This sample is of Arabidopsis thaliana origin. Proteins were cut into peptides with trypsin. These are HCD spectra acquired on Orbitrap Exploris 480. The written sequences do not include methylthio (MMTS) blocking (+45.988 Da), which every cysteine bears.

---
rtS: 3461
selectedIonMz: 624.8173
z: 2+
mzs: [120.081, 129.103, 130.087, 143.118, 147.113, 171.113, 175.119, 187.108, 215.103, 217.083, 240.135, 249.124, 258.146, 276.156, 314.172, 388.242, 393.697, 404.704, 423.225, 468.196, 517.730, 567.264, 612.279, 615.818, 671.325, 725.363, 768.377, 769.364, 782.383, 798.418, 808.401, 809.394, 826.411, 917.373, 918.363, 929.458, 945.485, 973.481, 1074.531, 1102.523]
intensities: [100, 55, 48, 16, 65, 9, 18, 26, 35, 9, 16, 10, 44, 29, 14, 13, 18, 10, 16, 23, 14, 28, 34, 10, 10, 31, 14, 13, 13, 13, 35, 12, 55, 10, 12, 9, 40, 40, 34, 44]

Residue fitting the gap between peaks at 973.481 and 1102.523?
Gap 129.042: glutamate (E), residue mass 129.043.

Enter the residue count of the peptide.
9 amino acid residues.

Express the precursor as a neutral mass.
1247.620 Da, the result of (m/z minus 1.00728) times 2.

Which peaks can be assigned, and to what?
120.081 [imm. F], 129.103 [y1-H2O], 130.087 [y1-NH3], 147.113 [y1], 249.124 [int(TF)], 258.146 [y2-H2O], 276.156 [y2], 404.704 [b6-H2O 2+], 423.225 [y3], 612.279 [b4], 615.818 [precursor-H2O 2+], 725.363 [b5], 798.418 [a6], 808.401 [b6-H2O], 826.411 [b6], 929.458 [y7], 945.485 [a7], 973.481 [b7], 1074.531 [a8], 1102.523 [b8]

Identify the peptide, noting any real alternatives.
1. RYYELTFEK	confident